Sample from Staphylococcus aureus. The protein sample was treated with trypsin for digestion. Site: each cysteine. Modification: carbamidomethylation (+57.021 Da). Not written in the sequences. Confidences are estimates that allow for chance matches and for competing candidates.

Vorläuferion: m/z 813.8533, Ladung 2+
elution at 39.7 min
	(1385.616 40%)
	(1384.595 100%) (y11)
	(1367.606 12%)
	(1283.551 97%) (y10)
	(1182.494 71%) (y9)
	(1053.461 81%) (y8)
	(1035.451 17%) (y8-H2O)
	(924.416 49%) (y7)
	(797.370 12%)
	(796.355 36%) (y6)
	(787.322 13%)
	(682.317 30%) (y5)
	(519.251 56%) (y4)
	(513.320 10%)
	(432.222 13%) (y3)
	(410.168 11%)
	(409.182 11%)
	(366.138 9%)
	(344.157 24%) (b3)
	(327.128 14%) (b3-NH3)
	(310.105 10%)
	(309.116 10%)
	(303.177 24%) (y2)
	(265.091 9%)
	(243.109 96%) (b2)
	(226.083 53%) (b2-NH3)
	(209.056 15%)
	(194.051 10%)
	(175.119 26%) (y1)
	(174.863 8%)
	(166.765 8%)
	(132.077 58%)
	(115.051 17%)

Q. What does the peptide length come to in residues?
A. 13 amino acid residues.

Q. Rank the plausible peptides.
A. NQTTEEQNYSEQR
Probability: 99%